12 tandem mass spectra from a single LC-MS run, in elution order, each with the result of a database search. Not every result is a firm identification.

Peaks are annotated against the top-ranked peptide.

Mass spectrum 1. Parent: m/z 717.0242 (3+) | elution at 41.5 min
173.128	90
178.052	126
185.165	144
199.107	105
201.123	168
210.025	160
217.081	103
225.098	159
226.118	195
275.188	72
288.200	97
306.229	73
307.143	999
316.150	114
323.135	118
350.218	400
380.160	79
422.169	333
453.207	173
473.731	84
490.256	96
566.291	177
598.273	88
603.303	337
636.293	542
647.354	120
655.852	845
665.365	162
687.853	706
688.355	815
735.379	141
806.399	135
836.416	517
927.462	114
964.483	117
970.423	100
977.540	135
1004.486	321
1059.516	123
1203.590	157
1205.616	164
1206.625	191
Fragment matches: 307.14 is y2, 422.17 is y3, 636.29 is y5, 735.38 is y6, 836.42 is y7, 964.48 is y8, 1206.63 is y10, 350.22 is b3, 566.29 is b5, 665.37 is b6, 473.73 is y8-H2O++, 647.35 is b6-H2O, 185.17 is a2, 316.15 is int. SEV, 453.21 is int. HSEV
Best match: VLHSEVYN[Deamidated]NKQTVTIDC[Carbamidomethyl]K
ID confidence: 65%
Next best: VLHSEVYNN[Deamidated]KQTVTIDC[Carbamidomethyl]K (20%)

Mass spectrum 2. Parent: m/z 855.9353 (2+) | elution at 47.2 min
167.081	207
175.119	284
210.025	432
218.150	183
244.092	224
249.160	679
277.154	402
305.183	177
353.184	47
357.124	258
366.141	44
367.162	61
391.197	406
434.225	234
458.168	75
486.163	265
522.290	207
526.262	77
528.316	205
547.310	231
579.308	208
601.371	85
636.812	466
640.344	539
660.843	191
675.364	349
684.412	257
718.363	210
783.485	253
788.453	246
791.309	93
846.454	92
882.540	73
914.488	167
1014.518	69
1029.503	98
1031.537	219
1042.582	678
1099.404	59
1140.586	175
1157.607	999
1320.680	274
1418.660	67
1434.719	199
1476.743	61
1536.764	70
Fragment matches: 218.15 is y2, 528.32 is y6, 684.41 is y7, 783.49 is y8, 882.54 is y9, 1042.58 is y10, 1157.61 is y11, 579.31 is y11++, 1320.68 is y12, 660.84 is y12++, 1434.72 is y13, 277.15 is b2, 391.20 is b3, 1140.59 is y11-NH3, 249.16 is a2
Best match: LYNYN[Deamidated]C[Carbamidomethyl]VVRPAAAAK
ID confidence: 99%
Mass error: +0.1 ppm
Explained intensity: 48%
Backbone bonds with an ion: 9 of 14
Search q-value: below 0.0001

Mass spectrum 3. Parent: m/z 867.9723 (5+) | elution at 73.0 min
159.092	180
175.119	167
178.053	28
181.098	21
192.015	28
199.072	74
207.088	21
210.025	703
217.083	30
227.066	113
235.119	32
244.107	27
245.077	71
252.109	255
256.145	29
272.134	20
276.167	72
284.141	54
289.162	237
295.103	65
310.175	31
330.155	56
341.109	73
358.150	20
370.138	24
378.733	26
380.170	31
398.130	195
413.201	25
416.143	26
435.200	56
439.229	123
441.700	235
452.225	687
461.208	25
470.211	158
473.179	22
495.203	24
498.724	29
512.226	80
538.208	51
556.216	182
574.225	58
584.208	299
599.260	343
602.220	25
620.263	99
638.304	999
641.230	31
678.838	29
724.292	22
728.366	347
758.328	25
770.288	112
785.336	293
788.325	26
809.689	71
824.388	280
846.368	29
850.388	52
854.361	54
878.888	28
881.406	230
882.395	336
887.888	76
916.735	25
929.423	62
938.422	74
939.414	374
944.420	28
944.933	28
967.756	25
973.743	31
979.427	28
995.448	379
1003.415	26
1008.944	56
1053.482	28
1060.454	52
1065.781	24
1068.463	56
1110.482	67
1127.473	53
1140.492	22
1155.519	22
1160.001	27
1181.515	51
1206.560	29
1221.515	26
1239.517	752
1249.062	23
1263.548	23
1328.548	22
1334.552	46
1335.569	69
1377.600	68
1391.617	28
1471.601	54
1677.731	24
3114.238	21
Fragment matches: 175.12 is y1, 276.17 is y2, 439.23 is y3, 599.26 is y4, 785.34 is y5, 882.40 is y6, 441.70 is y6++, 939.41 is y7, 470.21 is y7++, 1068.46 is y8, 1065.78 is y27+++, 512.23 is b4, 854.36 is b7, 1377.60 is b12, 887.89 is b16++, 944.42 is b17++, 1008.94 is b18++, 1060.45 is b28+++, 461.21 is y7-H2O++, 380.17 is b3-H2O, 495.20 is b4-NH3, 878.89 is b16-H2O++, 159.09 is imm. W
Best match: YPHNPNMTPSTHPNADLESNFC[Carbamidomethyl]RNPDGDSEGPWC[Carbamidomethyl]YTR selected as M+2
ID confidence: 85%
Explained intensity: 26%
Backbone bonds with an ion: 16 of 36
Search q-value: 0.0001

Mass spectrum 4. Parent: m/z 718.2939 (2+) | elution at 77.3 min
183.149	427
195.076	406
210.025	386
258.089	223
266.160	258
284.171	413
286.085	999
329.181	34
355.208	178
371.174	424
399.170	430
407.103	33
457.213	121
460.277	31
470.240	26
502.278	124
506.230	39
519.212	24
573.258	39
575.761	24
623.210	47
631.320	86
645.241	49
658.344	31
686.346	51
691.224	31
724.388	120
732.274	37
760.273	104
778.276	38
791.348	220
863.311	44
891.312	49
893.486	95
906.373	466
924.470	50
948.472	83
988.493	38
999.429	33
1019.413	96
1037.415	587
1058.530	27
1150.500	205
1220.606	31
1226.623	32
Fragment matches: 284.17 is y2, 355.21 is y3, 502.28 is y4, 631.32 is y5, 791.35 is y6, 906.37 is y7, 1037.42 is y8, 519.21 is y8++, 1150.50 is y9, 286.09 is b2, 399.17 is b3, 645.24 is b5, 266.16 is y2-H2O, 1019.41 is y8-H2O, 258.09 is a2, 371.17 is a3, 407.10 is int. MDC[Carbamidomethyl], 457.21 is int. PLMD
Best match: [Formyl]-C[Carbamidomethyl]PLMDC[Carbamidomethyl]EFAHK
ID confidence: 85%
Mass error: +0.2 ppm
Explained intensity: 68%
Backbone bonds with an ion: 8 of 10
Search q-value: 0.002

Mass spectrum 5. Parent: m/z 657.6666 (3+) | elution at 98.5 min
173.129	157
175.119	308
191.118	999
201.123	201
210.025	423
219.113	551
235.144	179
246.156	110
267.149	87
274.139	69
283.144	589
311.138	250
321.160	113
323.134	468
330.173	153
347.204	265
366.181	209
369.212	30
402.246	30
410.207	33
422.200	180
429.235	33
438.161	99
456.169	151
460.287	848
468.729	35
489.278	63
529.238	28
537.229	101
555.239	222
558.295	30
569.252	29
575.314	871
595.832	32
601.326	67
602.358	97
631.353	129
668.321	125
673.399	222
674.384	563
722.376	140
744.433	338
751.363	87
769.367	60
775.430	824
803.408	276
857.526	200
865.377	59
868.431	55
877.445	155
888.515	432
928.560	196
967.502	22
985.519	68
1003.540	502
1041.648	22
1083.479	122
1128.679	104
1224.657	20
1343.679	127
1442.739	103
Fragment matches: 175.12 is y1, 246.16 is y2, 347.20 is y3, 460.29 is y4, 575.31 is y5, 674.38 is y6, 775.43 is y7, 888.52 is y8, 1003.54 is y9, 1343.68 is y12, 1442.74 is y13, 803.41 is y14++, 219.11 is b2, 366.18 is b3, 1083.48 is b9, 330.17 is y3-NH3, 868.43 is y15-NH3++, 191.12 is a2, 173.13 is int. TV-CO, 201.12 is int. TV, 283.14 is int. FY-CO, 311.14 is int. FY, 410.21 is int. FYV, 429.24 is int. DLTV, 456.17 is int. D[Dehydrated]DKD
Best match: AFFYVD[Dehydrated]DKDLTVDITAR
ID confidence: 40%
Next best: AFFYVDD[Dehydrated]KDLTVDITAR (40%); AFFYVDDKD[Dehydrated]LTVDITAR (5%)
The fragments leave the site open.

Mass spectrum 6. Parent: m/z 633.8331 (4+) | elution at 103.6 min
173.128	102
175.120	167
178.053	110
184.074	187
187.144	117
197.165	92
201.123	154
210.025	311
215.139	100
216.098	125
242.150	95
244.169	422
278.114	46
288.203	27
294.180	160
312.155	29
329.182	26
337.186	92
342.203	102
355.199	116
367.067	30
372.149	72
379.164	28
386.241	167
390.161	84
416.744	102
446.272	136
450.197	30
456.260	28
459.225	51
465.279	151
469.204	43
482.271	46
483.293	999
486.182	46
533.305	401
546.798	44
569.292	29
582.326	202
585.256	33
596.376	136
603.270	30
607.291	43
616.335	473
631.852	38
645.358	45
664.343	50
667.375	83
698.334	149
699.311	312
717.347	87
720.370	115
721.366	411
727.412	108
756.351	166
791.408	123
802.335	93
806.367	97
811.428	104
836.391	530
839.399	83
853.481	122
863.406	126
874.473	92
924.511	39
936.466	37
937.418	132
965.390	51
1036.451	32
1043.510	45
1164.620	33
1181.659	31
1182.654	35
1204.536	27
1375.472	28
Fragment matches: 386.24 is y4, 483.29 is y5, 242.15 is y5++, 596.38 is y6, 853.48 is y8, 1181.66 is y11, 215.14 is b2, 201.12 is y2-NH3, 482.27 is y9-H2O++, 1164.62 is y11-NH3, 582.33 is y11-H2O++, 698.33 is b7-H2O, 187.14 is a2, 329.18 is int. SLQ, 337.19 is int. PPAA, 379.16 is int. SQY, 450.20 is int. ASQY, 1182.65 is y11 isotope
Best match: ITESADVASQYAISLQEQLPPAAK selected as M+2
ID confidence: 45%
Next best: ITESADVASQYAISIQEQLPPAAK selected as M+2 (45%)
I/L variants: identical fragment masses.

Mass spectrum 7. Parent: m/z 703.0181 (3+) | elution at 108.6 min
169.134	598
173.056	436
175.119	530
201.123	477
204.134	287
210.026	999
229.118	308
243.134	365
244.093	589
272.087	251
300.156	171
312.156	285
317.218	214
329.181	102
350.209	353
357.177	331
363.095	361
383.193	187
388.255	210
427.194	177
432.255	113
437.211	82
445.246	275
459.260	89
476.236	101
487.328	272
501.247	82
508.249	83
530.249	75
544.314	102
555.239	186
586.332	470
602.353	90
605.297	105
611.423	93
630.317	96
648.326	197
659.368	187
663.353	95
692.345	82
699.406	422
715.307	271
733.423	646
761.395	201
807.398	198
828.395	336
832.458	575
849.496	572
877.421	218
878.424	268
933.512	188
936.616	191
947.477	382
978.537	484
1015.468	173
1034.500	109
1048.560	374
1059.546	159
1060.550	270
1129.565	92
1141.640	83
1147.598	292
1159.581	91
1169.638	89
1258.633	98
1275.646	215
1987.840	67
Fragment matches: 432.26 is y3, 648.33 is y5, 832.46 is y7, 947.48 is y8, 1060.55 is y9, 1147.60 is y10, 1275.65 is y11, 363.10 is b3, 1159.58 is b10, 530.25 is y4-NH3, 630.32 is y5-H2O, 1129.57 is y10-H2O, 1258.63 is y11-NH3
Best match: SC[Carbamidomethyl]DIELLQSLDALTDREK selected as M+1
ID confidence: 90%
Explained intensity: 17%
Backbone bonds with an ion: 8 of 17
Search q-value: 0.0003

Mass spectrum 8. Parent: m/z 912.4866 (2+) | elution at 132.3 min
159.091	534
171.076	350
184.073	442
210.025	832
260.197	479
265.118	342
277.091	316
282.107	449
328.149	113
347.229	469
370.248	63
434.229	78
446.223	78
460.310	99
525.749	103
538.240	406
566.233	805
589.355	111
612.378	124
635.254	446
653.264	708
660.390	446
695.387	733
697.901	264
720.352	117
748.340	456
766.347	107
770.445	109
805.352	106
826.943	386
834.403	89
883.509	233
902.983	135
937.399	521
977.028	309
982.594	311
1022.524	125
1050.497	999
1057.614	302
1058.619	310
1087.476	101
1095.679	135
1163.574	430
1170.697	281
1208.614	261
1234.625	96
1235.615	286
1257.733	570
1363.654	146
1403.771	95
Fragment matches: no assignments
Best match: unknown

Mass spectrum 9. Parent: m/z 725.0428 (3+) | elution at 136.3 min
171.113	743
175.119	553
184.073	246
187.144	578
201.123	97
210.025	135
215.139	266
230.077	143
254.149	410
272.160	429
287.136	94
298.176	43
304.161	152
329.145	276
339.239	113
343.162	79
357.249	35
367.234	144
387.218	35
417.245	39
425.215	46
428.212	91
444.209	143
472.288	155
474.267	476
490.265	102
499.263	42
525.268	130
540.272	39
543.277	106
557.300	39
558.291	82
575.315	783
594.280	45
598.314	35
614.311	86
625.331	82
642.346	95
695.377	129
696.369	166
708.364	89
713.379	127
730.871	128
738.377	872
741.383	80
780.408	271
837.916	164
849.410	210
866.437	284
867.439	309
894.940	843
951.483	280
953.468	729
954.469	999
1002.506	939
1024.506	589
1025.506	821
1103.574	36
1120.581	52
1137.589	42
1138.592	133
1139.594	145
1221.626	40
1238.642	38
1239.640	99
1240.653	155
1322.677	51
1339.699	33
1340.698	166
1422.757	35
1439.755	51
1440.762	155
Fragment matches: no assignments
Best match: unidentified

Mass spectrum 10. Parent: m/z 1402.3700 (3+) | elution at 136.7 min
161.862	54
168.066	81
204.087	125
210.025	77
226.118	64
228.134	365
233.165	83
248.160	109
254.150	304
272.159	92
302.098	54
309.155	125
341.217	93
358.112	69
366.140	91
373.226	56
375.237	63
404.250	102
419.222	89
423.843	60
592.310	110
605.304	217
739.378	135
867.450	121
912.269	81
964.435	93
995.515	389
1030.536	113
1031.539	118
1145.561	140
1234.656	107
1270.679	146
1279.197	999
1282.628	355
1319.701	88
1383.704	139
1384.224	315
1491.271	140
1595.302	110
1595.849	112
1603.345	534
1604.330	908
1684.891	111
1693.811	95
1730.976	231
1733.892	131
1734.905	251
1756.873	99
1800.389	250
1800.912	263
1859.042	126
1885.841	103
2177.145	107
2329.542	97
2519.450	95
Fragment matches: 248.16 is y2, 404.25 is y4, 592.31 is y6, 739.38 is y7, 1234.66 is y12, 1730.98 is y16, 1859.04 is y17, 1384.22 is y25++, 1491.27 is y27++, 1800.91 is y33++, 272.16 is b3, 419.22 is b4, 605.30 is b5, 1733.89 is b31++, 1595.30 is y29-NH3++, 254.15 is b3-H2O, 341.22 is int. LQV
Best match: GTLFWSGSYPQTLC[Carbamidomethyl]SGESQFLQLQVRPGQ[Deamidated]LVFGMGVTK
ID confidence: 55%
Next best: GTLFWSGSYPQTLC[Carbamidomethyl]SGESQFLQLQVRPGQLVFGMGVTK selected as M+1 (25%)
Either deamidation, or the instrument picked a heavier isotope.

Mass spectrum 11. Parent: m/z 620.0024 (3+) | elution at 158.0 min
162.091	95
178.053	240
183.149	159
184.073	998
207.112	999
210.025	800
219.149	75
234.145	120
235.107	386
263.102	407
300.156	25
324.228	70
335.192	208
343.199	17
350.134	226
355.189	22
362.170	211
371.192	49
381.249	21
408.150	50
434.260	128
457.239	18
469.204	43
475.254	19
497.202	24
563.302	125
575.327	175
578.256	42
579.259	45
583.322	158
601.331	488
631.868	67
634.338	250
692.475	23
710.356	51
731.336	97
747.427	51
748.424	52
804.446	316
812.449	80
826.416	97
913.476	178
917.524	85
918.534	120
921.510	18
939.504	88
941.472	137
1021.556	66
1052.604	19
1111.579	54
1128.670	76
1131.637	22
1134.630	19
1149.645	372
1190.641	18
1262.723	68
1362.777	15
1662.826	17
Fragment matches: no assignments
Best match: not identified

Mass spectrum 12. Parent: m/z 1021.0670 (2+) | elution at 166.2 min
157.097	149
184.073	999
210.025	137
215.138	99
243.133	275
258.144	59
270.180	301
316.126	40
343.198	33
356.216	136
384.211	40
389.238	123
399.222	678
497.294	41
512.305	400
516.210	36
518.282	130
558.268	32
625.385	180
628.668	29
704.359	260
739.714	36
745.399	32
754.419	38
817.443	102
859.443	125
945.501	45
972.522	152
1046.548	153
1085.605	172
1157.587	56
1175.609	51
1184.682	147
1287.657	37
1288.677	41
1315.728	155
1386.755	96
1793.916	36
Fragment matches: 389.24 is y3, 518.28 is y4, 704.36 is y5, 817.44 is y6, 945.50 is y7, 1046.55 is y8, 157.10 is b1, 270.18 is b2, 399.22 is b3, 512.31 is b4, 625.39 is b5, 258.14 is y2-H2O, 1157.59 is y9-NH3, 215.14 is int. LE-CO, 243.13 is int. LE, 316.13 is int. WE, 343.20 is int. LQT, 356.22 is int. LEI
Best match: [Carbamyl]-ILEIIELQTQIWELEK
ID confidence: 90%
Mass error: +2.5 ppm
Explained intensity: 57%
Backbone bonds with an ion: 11 of 15
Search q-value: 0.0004

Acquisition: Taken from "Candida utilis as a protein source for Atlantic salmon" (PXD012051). The material is from Salmo salar. Digestion was done with trypsin. Analysis was carried out on Q Exactive.